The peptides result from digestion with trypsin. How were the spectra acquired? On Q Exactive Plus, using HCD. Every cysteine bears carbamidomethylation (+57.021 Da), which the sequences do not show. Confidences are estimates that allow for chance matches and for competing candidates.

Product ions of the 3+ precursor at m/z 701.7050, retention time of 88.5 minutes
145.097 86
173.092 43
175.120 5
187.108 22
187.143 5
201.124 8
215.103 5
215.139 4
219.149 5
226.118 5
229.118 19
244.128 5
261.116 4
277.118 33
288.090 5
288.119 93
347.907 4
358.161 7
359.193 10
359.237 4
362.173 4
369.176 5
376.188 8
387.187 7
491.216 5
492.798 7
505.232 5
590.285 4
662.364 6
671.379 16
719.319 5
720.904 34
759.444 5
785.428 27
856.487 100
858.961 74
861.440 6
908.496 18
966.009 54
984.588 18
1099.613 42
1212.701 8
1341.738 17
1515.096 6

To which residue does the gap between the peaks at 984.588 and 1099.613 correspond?
Gap 115.025: aspartate (D), residue mass 115.027.

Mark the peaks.
- y1, 175.12
- y3, 359.24
- y7, 759.44
- y8, 856.49
- y9, 984.59
- y9++, 492.80
- y10, 1099.61
- y11, 1212.70
- y12, 1341.74
- y12++, 671.38
- y13++, 720.90
- y14++, 785.43
- y15++, 858.96
- y16++, 908.50
- y17++, 966.01
- b2, 173.09
- b3, 288.12
- b4, 387.19
- y12-H2O++, 662.36
- b4-H2O, 369.18
- a2, 145.10
- a4, 359.19
- DV-CO internal, 187.11
- EV-CO internal, 201.12
- DV internal, 215.10
- EV internal, 229.12
- DK internal, 244.13
- FE internal, 277.12
- EVE internal, 358.16
- DVF internal, 362.17
- VFE internal, 376.19
- DVFE internal, 491.22
- FEVE internal, 505.23

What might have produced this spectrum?
* TADVFEVEIDKPSALEIAR | firm, 99%